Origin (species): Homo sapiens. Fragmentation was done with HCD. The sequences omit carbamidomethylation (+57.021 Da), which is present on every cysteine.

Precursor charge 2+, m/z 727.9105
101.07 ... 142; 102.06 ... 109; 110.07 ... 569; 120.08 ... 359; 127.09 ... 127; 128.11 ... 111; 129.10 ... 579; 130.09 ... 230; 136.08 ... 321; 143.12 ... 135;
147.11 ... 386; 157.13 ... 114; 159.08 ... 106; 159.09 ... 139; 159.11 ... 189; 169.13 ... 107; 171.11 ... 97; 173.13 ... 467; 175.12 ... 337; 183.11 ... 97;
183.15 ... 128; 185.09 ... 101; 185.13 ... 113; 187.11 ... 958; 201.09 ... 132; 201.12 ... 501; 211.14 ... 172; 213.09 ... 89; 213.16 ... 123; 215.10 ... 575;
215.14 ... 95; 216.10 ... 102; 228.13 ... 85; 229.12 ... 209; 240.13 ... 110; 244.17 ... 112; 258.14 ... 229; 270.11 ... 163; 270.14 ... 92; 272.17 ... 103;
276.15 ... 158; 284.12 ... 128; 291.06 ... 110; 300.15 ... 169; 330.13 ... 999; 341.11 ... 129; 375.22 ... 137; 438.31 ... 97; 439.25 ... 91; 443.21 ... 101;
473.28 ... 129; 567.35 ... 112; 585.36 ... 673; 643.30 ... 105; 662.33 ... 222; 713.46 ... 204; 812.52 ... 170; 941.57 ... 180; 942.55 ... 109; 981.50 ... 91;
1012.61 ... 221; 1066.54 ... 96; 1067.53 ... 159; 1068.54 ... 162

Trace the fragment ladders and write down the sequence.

The precursor ion at m/z 727.9105 carries charge 2+, so its neutral mass is 1453.806 Da.

Here is the y series, read from the C-terminus and starting from water plus a proton (19.018):
y1 147.11: +128.09 = K
y2 276.15: +129.04 = E
y3 375.22: +99.07 = V
y5 585.36: +210.14 = tentatively L/I + P, order unknown
y6 713.46: +128.10 = K
y7 812.52: +99.06 = V
y8 941.57: +129.05 = E
y9 1012.61: +71.04 = A
From the end of the y ladder to the whole peptide (MH+): 442.20 = an unresolved gap

b ladder, starting at 1.007 for a proton, read from the N-terminus:
b2 215.10: +214.09 = tentatively D + V, order unknown
b3 330.13: +115.03 = D
b4 443.21: +113.08 = L/I
b6 643.30: +200.09 = tentatively A + E, order unknown

Partial sequence: <gap 214.09>DLAEVK<gap 210.14>VEK. Read L as L or I.

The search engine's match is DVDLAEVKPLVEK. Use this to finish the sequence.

DV accounts for the 214.09 gap (calc. 214.095).
PL accounts for the 210.14 gap (calc. 210.137).
Total: 1453.803 Da calculated, 1453.806 Da from the precursor.

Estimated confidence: 99%
Interpreted peaks: 330.13 (b3), 187.11 (a2), 585.36 (y5), 129.10 (y1-H2O), 215.10 (b2), 147.11 (y1), 130.09 (y1-NH3), 258.14 (y2-H2O), 1012.61 (y9), 713.46 (y6), 941.57 (y8), 812.52 (y7), 300.15 (internal-DLA), 276.15 (y2), 375.22 (y3), 567.35 (y5-H2O), 102.06 (imm E), 643.30 (b6), 443.21 (b4), 438.31 (internal-VKPL), 439.25 (internal-PLVE)